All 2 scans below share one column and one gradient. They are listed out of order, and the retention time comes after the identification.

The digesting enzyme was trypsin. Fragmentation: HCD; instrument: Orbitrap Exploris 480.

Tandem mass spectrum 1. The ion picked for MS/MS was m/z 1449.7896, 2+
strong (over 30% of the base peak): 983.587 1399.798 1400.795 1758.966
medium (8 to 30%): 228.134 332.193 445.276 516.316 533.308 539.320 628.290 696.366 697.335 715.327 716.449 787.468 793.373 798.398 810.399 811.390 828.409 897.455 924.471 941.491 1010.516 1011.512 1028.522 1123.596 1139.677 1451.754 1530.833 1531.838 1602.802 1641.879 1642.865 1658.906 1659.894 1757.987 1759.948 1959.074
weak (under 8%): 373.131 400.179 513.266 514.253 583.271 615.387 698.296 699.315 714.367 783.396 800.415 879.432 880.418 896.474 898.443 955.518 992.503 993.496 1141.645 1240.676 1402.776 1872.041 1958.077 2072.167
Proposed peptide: NLN(deam)GLDSLLSIVQMPYGVPVATVAIGGAK
Match probability: 0.95
Matched peaks:
332.193,y4
445.276,y5
516.316,y6
615.387,y7
787.468,y9
983.587,y11
1139.677,y13
1399.798,y15
1530.833,y16
1658.906,y17
1958.077,y20
228.134,b2
400.179,b4
513.266,b5
628.290,b6
715.327,b7
828.409,b8
941.491,b9
1028.522,b10
1240.676,b12
1641.879,y17-NH3
698.296,b7-NH3
810.399,b8-H2O
811.390,b8-NH3
924.471,b9-NH3
1010.516,b10-H2O
1123.596,b11-H2O
800.415,a8
539.320,int(PVATVA)
1011.512,b10-H2O isotope
1400.795,y15 isotope
1531.838,y16 isotope
Retention time: 80.5 min

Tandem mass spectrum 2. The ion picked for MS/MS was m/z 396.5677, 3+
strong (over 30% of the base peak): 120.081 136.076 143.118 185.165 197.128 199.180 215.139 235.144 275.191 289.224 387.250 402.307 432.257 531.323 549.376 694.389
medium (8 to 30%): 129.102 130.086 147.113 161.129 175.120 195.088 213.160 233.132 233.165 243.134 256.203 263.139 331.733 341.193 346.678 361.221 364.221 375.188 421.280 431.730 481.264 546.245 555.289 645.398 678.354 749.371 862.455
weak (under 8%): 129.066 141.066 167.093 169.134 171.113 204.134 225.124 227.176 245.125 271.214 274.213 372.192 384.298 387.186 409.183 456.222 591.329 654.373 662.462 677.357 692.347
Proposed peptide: LIVIGHVDHGK
Match probability: 0.99
Matched peaks:
147.113,y1
204.134,y2
341.193,y3
456.222,y4
555.289,y5
692.347,y6
346.678,y6^2+
749.371,y7
375.188,y7^2+
862.455,y8
431.730,y8^2+
481.264,y9^2+
227.176,b2
129.102,y1-H2O
130.086,y1-NH3
199.180,a2
Retention time: 24.3 min